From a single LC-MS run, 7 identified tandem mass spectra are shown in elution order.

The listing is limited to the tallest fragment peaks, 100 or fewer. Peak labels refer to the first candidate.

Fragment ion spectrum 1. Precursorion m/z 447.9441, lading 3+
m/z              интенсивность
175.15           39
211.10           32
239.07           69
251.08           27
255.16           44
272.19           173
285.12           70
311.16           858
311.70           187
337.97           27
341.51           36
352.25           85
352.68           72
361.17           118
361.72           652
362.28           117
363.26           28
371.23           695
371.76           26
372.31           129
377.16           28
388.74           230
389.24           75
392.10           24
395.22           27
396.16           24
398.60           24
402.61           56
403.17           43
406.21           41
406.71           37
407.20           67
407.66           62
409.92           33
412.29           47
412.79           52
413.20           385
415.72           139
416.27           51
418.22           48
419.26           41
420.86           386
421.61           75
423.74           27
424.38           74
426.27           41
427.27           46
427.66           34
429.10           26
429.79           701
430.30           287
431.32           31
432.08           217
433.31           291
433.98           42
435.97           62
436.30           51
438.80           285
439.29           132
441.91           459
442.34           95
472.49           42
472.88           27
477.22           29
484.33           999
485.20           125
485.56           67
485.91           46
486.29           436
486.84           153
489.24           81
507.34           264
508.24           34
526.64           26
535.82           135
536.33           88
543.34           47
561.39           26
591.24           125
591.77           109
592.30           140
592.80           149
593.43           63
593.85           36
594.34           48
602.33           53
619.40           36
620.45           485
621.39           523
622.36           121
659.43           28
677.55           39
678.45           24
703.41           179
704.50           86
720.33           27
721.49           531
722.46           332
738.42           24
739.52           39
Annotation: {"y1": 175.15, "y2": 272.19, "y3": 371.23, "y4": 484.33, "y5": 621.39, "y5²⁺": 311.16, "b1": 406.21, "b2": 507.34, "b3": 620.45, "b4": 721.49, "b4²⁺": 361.17, "b5²⁺": 429.79, "b6²⁺": 486.29, "b7²⁺": 535.82, "b2-H2O": 489.24, "b4-H2O": 703.41, "b4-H2O²⁺": 352.25, "b5-H2O²⁺": 420.86, "precursor-H2O³⁺": 441.91, "y4 iso1": 485.20, "b2 iso1": 508.24, "y5 iso1": 622.36, "b4-H2O iso1": 704.50}
Leading candidate: [TMTpro]-TTITHLVPR (almost certain, 99%)

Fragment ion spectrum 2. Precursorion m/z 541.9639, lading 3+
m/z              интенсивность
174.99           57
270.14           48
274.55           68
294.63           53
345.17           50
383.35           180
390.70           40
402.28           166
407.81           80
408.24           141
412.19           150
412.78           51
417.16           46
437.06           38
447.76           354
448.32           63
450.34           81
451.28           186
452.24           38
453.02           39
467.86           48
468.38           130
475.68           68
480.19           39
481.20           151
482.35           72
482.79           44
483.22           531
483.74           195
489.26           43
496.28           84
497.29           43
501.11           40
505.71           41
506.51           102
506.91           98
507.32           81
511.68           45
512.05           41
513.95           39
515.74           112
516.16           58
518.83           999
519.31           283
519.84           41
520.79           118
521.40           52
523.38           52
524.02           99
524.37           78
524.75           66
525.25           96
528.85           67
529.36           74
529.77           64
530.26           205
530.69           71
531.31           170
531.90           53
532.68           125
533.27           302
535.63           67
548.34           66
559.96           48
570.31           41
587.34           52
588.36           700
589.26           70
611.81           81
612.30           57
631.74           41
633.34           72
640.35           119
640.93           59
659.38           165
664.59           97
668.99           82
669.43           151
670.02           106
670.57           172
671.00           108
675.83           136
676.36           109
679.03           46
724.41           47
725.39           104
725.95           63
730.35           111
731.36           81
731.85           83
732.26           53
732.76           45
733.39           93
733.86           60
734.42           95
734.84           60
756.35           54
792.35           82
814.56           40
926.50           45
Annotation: {"y3": 345.17, "y4": 402.28, "y5": 531.31, "y6": 588.36, "y7": 659.38, "y8": 730.35, "y11²⁺": 524.37, "b4": 724.41, "b6²⁺": 447.76, "b7²⁺": 483.22, "b8²⁺": 518.83, "b10²⁺": 611.81, "b11²⁺": 640.35, "b12²⁺": 675.83, "b13²⁺": 725.39, "y6-H2O": 570.31, "a2": 448.32, "y6 iso1": 589.26}
Leading candidate: [TMTpro]-NGTFVAAAGEGAVR (almost certain, 99%)

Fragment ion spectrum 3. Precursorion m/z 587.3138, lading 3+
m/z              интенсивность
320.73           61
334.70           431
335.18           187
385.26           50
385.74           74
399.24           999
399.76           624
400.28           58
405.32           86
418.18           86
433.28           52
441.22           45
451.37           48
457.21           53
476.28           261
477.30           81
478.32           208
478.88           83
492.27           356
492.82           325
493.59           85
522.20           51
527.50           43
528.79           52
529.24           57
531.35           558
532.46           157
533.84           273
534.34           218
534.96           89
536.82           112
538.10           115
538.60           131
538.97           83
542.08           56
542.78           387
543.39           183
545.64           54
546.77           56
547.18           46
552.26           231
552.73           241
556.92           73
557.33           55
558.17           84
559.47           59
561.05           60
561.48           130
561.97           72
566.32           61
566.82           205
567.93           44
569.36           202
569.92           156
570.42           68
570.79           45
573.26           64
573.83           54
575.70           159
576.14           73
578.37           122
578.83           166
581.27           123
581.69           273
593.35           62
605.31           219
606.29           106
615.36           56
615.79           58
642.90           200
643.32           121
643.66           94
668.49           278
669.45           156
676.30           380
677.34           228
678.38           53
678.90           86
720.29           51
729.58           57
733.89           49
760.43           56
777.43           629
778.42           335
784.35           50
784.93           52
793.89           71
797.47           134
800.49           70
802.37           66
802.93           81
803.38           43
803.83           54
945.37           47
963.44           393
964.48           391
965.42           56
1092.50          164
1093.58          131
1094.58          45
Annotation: {"y3": 405.32, "y4": 476.28, "y5": 605.31, "y6": 676.30, "y7": 777.43, "y8": 963.44, "y9": 1092.50, "y9²⁺": 546.77, "y10²⁺": 615.36, "b2": 531.35, "b3": 668.49, "b3²⁺": 334.70, "b4": 797.47, "b4²⁺": 399.24, "b5²⁺": 492.27, "b6²⁺": 542.78, "b7²⁺": 578.37, "b8²⁺": 642.90, "b6-H2O²⁺": 533.84, "b7-H2O²⁺": 569.36, "y4 iso1": 477.30, "b2 iso1": 532.46, "y5 iso1": 606.29, "b3 iso1": 669.45, "y7 iso1": 778.42, "y9 iso1": 1093.58}
Leading candidate: [TMTpro]-ILHEWTAEATER (almost certain, 99%)

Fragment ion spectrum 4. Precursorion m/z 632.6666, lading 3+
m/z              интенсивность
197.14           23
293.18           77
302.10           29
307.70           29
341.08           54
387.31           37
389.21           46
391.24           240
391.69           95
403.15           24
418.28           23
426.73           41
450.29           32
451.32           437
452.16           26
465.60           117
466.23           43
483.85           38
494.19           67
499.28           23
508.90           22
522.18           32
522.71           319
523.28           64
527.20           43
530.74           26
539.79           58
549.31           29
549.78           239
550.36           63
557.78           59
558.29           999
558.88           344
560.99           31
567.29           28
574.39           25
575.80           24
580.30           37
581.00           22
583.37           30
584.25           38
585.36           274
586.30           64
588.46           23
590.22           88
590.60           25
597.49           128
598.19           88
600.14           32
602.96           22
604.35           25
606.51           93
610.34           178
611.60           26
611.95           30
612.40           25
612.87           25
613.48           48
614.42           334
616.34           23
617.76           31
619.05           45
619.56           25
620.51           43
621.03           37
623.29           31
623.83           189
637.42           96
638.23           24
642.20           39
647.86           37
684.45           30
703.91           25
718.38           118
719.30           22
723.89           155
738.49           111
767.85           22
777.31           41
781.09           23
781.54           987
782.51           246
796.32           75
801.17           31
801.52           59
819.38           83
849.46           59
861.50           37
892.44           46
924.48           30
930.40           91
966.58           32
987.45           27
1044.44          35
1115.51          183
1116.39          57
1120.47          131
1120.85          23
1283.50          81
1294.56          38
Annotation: {"y3": 387.31, "y5": 585.36, "y6": 684.45, "y7": 781.54, "y7²⁺": 391.24, "y8²⁺": 426.73, "y9": 966.58, "y9²⁺": 483.85, "b2": 523.28, "b4": 801.52, "b5": 930.40, "b6": 1044.44, "b6²⁺": 522.71, "b7": 1115.51, "b7²⁺": 558.29, "a3": 610.34, "y5 iso1": 586.30, "y7 iso1": 782.51, "b7 iso1": 1116.39}
Leading candidate: [TMTpro]-MSDYENAPVPTIVR (almost certain, 99%)

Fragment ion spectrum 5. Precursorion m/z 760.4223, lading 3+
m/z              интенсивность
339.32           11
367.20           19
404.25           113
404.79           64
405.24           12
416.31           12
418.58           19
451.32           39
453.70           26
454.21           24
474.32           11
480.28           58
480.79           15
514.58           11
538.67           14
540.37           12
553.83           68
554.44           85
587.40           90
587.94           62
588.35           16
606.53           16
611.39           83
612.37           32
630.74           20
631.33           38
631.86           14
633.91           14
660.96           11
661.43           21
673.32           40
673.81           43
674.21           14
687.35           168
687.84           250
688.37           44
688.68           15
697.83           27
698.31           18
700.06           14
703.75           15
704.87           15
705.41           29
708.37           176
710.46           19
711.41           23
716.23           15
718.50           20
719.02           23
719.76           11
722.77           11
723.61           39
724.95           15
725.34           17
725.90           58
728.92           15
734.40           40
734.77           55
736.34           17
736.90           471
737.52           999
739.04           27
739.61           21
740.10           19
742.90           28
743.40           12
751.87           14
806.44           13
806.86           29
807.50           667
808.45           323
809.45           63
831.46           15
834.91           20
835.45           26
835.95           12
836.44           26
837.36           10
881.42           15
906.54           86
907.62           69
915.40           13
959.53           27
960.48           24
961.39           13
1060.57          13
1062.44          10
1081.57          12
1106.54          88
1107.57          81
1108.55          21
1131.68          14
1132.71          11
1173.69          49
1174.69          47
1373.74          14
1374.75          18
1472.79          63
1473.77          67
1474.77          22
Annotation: {"y1": 451.32, "y2": 611.39, "y4": 807.50, "y4²⁺": 404.25, "y5": 906.54, "y8": 1173.69, "y8²⁺": 587.40, "b5": 959.53, "b5²⁺": 480.28, "b6": 1106.54, "b6²⁺": 553.83, "b8²⁺": 630.74, "b9²⁺": 687.84, "b10": 1472.79, "b10²⁺": 736.90, "y2 iso1": 612.37, "y4 iso1": 808.45, "b10 iso1": 1473.77}
Leading candidate: [TMTpro]-HM[Oxidation]LEQFPGIVPVC[Carbamidomethyl]K[TMTpro] (almost certain, 98%)

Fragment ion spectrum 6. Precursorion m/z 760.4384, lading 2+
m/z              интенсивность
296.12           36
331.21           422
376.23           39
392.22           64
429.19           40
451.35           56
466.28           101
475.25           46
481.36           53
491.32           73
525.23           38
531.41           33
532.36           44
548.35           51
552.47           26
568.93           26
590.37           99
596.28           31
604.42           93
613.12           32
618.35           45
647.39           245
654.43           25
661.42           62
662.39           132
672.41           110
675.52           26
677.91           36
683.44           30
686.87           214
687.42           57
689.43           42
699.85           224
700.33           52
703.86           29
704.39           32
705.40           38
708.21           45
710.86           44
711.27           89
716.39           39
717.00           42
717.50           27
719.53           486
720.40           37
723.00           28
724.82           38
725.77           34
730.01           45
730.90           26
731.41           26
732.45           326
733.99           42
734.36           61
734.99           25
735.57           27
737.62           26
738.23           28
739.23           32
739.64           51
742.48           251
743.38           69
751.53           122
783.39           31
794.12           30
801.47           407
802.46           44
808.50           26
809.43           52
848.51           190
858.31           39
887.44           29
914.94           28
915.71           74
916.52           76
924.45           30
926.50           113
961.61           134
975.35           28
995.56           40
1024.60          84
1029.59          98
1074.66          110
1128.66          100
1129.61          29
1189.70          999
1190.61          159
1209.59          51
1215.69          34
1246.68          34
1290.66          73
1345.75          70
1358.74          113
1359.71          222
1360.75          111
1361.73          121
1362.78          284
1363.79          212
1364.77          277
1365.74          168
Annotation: {"y3": 331.21, "y6": 672.41, "y7": 801.47, "y8": 916.52, "y9": 1029.59, "y10": 1128.66, "b2": 491.32, "b3": 604.42, "b4": 719.53, "b5": 848.51, "b6": 961.61, "b7": 1074.66, "b8": 1189.70, "b9": 1246.68, "b10": 1345.75, "y4-NH3": 429.19, "y6-H2O": 654.43, "y7-H2O": 783.39, "precursor-H2O²⁺": 751.53, "b4 iso1": 720.40, "y7 iso1": 802.46, "y10 iso1": 1129.61, "b8 iso1": 1190.61}
Leading candidate: [TMTpro]-SVLDEIIDGVR (almost certain, 99%)

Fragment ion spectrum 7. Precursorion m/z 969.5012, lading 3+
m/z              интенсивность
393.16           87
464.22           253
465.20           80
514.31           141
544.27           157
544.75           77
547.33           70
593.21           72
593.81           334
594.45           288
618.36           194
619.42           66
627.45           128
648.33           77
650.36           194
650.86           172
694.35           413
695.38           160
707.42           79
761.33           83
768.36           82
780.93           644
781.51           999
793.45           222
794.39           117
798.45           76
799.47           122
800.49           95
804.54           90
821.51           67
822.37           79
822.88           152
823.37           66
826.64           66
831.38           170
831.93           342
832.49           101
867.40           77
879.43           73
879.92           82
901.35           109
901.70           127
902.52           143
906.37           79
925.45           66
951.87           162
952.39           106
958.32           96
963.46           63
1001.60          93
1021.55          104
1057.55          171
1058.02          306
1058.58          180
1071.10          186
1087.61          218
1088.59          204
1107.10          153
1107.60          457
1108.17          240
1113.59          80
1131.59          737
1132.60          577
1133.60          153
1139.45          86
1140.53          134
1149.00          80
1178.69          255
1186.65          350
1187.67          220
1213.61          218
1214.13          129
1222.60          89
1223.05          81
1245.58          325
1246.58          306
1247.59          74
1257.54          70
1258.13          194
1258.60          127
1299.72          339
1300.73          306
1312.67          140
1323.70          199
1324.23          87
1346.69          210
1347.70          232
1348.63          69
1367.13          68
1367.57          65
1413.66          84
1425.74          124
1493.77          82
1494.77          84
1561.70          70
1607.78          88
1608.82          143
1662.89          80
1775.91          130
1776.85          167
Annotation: {"y3": 393.16, "y4": 464.22, "y5": 593.21, "y6": 694.35, "y7": 793.45, "y8": 906.37, "y9": 963.46, "y11": 1131.59, "y12": 1245.58, "y13": 1346.69, "y14": 1493.77, "y15": 1607.78, "y15²⁺": 804.54, "b2": 547.33, "b3": 618.36, "b7": 1087.61, "b8": 1186.65, "b8²⁺": 593.81, "b9": 1299.72, "b10": 1413.66, "b10²⁺": 707.42, "b11²⁺": 780.93, "b12²⁺": 831.93, "b13": 1775.91, "b17²⁺": 1058.02, "b18²⁺": 1107.10, "b21²⁺": 1258.13, "y11-H2O": 1113.59, "b12-H2O²⁺": 822.37, "b13-H2O²⁺": 879.43, "y4 iso1": 465.20, "b3 iso1": 619.42, "y6 iso1": 695.38, "y7 iso1": 794.39, "y11 iso1": 1132.60, "b8 iso1": 1187.67, "y12 iso1": 1246.58, "b9 iso1": 1300.73, "y14 iso1": 1494.77, "b13 iso1": 1776.85}
Leading candidate: [TMTpro]-ELAPDAWVINFTNPAGLVTEAMSR (almost certain, 99%)

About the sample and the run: Organism(s): Streptomyces formicae. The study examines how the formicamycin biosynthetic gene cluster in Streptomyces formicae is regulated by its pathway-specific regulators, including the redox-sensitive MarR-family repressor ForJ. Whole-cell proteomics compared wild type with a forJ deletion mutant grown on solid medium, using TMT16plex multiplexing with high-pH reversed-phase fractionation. Sample details: material: whole-cell biomass; medium: SFM agar; time: 5 days growth. Peptides were generated by digestion with trypsin. Instrument and fragmentation method: Orbitrap Eclipse, CID. MS2 resolution: low (0.5 m/z tolerance).